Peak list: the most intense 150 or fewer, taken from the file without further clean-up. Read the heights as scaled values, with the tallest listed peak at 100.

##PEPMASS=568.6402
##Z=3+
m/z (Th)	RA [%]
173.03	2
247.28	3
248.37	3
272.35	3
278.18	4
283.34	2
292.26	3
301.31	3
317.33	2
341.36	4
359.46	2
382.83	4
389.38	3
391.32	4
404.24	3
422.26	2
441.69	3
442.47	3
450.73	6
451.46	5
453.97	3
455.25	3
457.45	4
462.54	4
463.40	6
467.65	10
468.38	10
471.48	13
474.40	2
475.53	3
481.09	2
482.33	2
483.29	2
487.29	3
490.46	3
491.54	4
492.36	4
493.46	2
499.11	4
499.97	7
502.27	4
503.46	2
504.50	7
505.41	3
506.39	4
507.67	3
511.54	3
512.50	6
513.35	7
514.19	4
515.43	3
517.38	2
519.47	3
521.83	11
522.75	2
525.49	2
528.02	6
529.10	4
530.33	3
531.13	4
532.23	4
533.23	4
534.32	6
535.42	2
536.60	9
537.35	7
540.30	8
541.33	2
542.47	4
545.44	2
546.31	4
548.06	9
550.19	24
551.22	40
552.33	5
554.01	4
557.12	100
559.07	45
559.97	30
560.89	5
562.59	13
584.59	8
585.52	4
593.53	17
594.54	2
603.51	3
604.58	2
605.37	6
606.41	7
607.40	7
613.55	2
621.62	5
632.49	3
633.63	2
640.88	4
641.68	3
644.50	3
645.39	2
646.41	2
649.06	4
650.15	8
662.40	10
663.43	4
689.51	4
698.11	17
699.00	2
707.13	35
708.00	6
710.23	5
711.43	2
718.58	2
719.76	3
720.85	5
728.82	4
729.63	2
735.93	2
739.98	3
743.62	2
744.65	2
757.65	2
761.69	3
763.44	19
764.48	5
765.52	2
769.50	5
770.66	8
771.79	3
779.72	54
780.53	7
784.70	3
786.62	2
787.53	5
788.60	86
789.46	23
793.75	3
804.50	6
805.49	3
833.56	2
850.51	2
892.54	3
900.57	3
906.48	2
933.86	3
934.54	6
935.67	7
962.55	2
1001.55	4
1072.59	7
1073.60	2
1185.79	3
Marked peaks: b2 at 292.26, b8(2+) at 471.48, b9(2+) at 521.83, y5 at 534.32, y5 isotope at 535.42, y10(2+) at 536.60, precursor-H2O(3+) at 562.59, y11(2+) at 593.53, y12(2+) at 650.15, y6 at 662.40, y6 isotope at 663.43, y13-H2O(2+) at 698.11, y13(2+) at 707.13, y7 at 763.44, y7 isotope at 764.48, b14-H2O(2+) at 770.66, b14(2+) at 779.72, y14(2+) at 788.60, b7 at 804.50, b7 isotope at 805.49, y9 at 1001.55, y10 at 1072.59, y10 isotope at 1073.60
Best candidate: KYNIIATHTQATNTK, probability 99%
Error: -0.9 ppm | Intensity explained: 32% | Bonds covered: 11 of 14 | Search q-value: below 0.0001 | Neutral mass: 1702.899 Da | Order not fixed by the main ion series: A11-T14

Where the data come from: Species in the dataset: Bathymodiolus thermophilus and Bathymodiolus azoricus. The sample: material: gill tissue. Digestion of the proteins employed trypsin. MS2 resolution: low (0.5 m/z tolerance).